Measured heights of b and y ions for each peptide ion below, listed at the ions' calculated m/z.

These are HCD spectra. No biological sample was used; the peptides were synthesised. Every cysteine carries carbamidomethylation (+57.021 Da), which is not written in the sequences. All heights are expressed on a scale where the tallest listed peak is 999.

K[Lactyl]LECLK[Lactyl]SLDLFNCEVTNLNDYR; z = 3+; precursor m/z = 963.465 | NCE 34
338.18 (I=999) "y2"
895.43 (I=933) "y7"
994.50 (I=501) "y8"
794.38 (I=335) "y6"
1123.54 (I=322) "y9"
175.12 (I=277) "y1"
314.21 (I=250) "b2"
567.25 (I=248) "y4"
680.34 (I=205) "y5"
443.25 (I=164) "b3"
453.21 (I=101) "y3"
558.80 (I=27) "b8²⁺"

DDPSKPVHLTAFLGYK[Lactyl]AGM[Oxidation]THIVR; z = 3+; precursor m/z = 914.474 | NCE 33
900.47 (I=999) "y8"
1320.67 (I=860) "y11"
1100.59 (I=808) "y9"
829.43 (I=648) "y7"
313.19 (I=450) "y5²⁺"
581.30 (I=444) "b11²⁺"
654.83 (I=322) "b12²⁺"
175.12 (I=302) "y1"
545.78 (I=291) "b10²⁺"
438.71 (I=270) "b8²⁺"
274.19 (I=248) "y2"
1263.65 (I=222) "y10"
1433.76 (I=222) "y12"
524.33 (I=204) "y4"
625.38 (I=190) "y5"
1100.09 (I=189) "y19²⁺"
739.89 (I=180) "b14²⁺"
550.80 (I=167) "y9²⁺"
660.84 (I=150) "y11²⁺"
387.27 (I=147) "y3"
1161.59 (I=141) "b11"
450.74 (I=139) "y8²⁺"
876.42 (I=137) "b8"
1478.76 (I=129) "b14"
1580.83 (I=129) "y13"
632.33 (I=126) "y10²⁺"
1421.74 (I=125) "b13"
1641.83 (I=120) "b15"
328.11 (I=119) "b3"
495.26 (I=106) "b9²⁺"
711.37 (I=104) "b13²⁺"
1308.66 (I=104) "b12"
989.51 (I=100) "b9"
231.06 (I=89) "b2"
415.22 (I=84) "y7²⁺"
415.15 (I=80) "b4"
772.41 (I=77) "y6"
717.38 (I=74) "y12²⁺"
1090.55 (I=70) "b10"
1651.86 (I=66) "y14"
1752.91 (I=57) "y15"
790.92 (I=52) "y13²⁺"
739.36 (I=45) "b7"
821.42 (I=45) "b15²⁺"
1002.03 (I=42) "y17²⁺"
1865.99 (I=41) "y16"
921.48 (I=38) "b16²⁺"
262.67 (I=36) "y4²⁺"
386.71 (I=30) "y6²⁺"
826.43 (I=30) "y14²⁺"

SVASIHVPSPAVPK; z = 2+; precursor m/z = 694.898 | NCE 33
244.17 (I=999) "y2"
694.39 (I=550) "b7"
695.41 (I=550) "y7"
595.32 (I=384) "b6"
1145.63 (I=221) "b12"
931.54 (I=187) "y9"
1046.56 (I=176) "b11"
147.11 (I=158) "y1"
187.11 (I=144) "b2"
258.14 (I=130) "b3"
794.48 (I=105) "y8"
345.18 (I=90) "b4"
878.47 (I=69) "b9"
343.23 (I=50) "y3"
511.32 (I=42) "y5"
1131.65 (I=37) "y11"
466.27 (I=35) "y9²⁺"
458.26 (I=28) "b5"
1202.69 (I=25) "y12"
488.27 (I=22) "b10²⁺"
1044.62 (I=21) "y10"
566.33 (I=20) "y11²⁺"
598.36 (I=19) "y6"
791.44 (I=15) "b8"
601.85 (I=11) "y12²⁺"
396.22 (I=10) "b8²⁺"

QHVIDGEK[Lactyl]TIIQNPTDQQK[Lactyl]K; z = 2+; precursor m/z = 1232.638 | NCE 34
1168.61 (I=999) "y19²⁺"
916.47 (I=714) "y7"
365.19 (I=416) "b3"
266.12 (I=411) "b2"
1030.52 (I=219) "y8"
603.35 (I=214) "y4"
1271.66 (I=201) "y10"
779.37 (I=179) "b7"
347.23 (I=171) "y2"
1158.57 (I=151) "y9"
718.37 (I=128) "y5"
1685.91 (I=111) "y13"
1159.58 (I=99) "b19²⁺"
979.48 (I=96) "b8"
1485.79 (I=82) "y12"

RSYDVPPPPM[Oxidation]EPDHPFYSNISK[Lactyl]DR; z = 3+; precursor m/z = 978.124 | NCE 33
1298.64 (I=999) "y10"
522.23 (I=658) "b4"
621.30 (I=643) "b5"
175.12 (I=284) "y1"
359.68 (I=214) "b6²⁺"
718.35 (I=194) "b6"
1054.52 (I=186) "y8"
824.39 (I=176) "y13²⁺"
891.45 (I=149) "y7"
1435.70 (I=143) "y11"
1201.58 (I=143) "y9"
649.82 (I=125) "y10²⁺"
1156.54 (I=121) "y19²⁺"
1156.55 (I=121) "b10"
1285.59 (I=108) "b11"
815.40 (I=104) "b7"
408.21 (I=103) "b7²⁺"
1497.67 (I=100) "b13"
817.87 (I=94) "b14²⁺"
1647.78 (I=85) "y13"
577.29 (I=78) "y4"
1059.48 (I=63) "y17²⁺"
1108.01 (I=60) "y18²⁺"
456.73 (I=50) "b8²⁺"
1206.07 (I=44) "y20²⁺"
804.42 (I=38) "y6"
690.38 (I=35) "y5"
912.46 (I=33) "b8"
601.30 (I=27) "y9²⁺"
1010.96 (I=24) "y16²⁺"
1550.72 (I=23) "y12"
1122.00 (I=22) "b19²⁺"
1379.63 (I=20) "b23²⁺"
1634.73 (I=19) "b14"
311.15 (I=18) "b5²⁺"
290.15 (I=17) "y2"
888.91 (I=17) "y14²⁺"
490.26 (I=17) "y3"
407.20 (I=14) "b3"
505.26 (I=13) "b9²⁺"
939.93 (I=13) "b16²⁺"
1009.51 (I=12) "b9"
643.30 (I=12) "b11²⁺"
866.39 (I=11) "b15²⁺"

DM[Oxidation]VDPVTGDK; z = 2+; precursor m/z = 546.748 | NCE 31
616.33 (I=999) "y6"
263.07 (I=779) "b2"
147.11 (I=715) "y1"
830.43 (I=684) "y8"
731.36 (I=639) "y7"
420.21 (I=373) "y4"
319.16 (I=168) "y3"
519.28 (I=165) "y5"
362.14 (I=140) "b3"
262.14 (I=89) "y2"
489.23 (I=86) "y9²⁺"
477.16 (I=63) "b4"
673.29 (I=25) "b6"
574.22 (I=6) "b5"
366.18 (I=5) "y7²⁺"

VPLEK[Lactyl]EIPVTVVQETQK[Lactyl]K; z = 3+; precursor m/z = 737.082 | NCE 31
881.50 (I=999) "b7"
147.11 (I=676) "y1"
833.44 (I=404) "y6"
347.23 (I=322) "y2"
1132.62 (I=310) "y9"
705.38 (I=301) "y5"
768.41 (I=292) "b6"
932.50 (I=222) "y7"
197.13 (I=221) "b2"
576.34 (I=215) "y4"
439.26 (I=159) "b4"
539.31 (I=127) "b9²⁺"
1277.74 (I=108) "b11"
1031.57 (I=100) "y8"
489.78 (I=92) "b8²⁺"
1178.67 (I=91) "b10"
384.71 (I=85) "b6²⁺"
639.37 (I=84) "b5"
466.76 (I=71) "y7²⁺"
616.35 (I=69) "y10²⁺"
516.29 (I=61) "y8²⁺"
589.84 (I=45) "b10²⁺"
1231.69 (I=42) "y10"
475.29 (I=42) "y3"
950.52 (I=35) "y15²⁺"
1032.07 (I=26) "b17²⁺"
288.67 (I=22) "y4²⁺"
664.87 (I=21) "y11²⁺"
310.21 (I=19) "b3"
721.42 (I=11) "y12²⁺"
1077.62 (I=7) "b9"